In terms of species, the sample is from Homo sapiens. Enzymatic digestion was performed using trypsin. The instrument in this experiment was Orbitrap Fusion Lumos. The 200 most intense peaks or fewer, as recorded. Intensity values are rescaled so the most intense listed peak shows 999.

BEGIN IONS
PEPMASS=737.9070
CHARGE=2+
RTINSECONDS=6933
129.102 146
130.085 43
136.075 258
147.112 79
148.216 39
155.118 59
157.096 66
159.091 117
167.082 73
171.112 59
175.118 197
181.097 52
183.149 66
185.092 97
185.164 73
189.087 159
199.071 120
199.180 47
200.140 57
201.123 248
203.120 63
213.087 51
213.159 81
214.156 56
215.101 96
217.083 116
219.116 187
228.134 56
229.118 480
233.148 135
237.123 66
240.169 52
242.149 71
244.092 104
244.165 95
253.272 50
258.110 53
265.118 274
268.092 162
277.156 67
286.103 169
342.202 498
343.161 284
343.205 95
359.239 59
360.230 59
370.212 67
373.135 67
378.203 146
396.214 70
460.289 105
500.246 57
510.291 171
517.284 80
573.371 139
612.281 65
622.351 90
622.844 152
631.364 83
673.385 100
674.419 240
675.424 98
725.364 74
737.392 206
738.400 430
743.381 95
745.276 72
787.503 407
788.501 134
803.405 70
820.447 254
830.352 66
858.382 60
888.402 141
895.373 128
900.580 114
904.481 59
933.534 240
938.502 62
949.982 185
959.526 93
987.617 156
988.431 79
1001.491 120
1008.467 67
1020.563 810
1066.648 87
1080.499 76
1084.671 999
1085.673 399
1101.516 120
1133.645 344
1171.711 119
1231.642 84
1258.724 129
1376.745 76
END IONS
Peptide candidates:
  DTSSPSILTLTAIR (firm, 99%)
Modifications: none | Molecular formula: C63H111N17O23 | Calculated mass: 1473.8039 Da | Matched intensity: 29% | Bond coverage: 11 of 13 | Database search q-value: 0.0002 | Precursor neutral mass: 1473.799 Da | Order taken from the database: D1-T2, A12-I13
Interpreted peaks:
| m/z | ion |
|---|---|
| 175.12 | y1 |
| 189.09 | a2 |
| 199.07 | b2-H2O |
| 217.08 | b2 |
| 286.10 | b3-H2O |
| 359.24 | y3 |
| 373.14 | b4-H2O |
| 460.29 | y4 |
| 573.37 | y5 |
| 674.42 | y6 |
| 675.42 | y6 M+1 |
| 787.50 | y7 |
| 788.50 | y7 M+1 |
| 900.58 | y8 |
| 987.62 | y9 |
| 1066.65 | y10-H2O |
| 1084.67 | y10 |
| 1085.67 | y10 M+1 |
| 1171.71 | y11 |
| 1258.72 | y12 |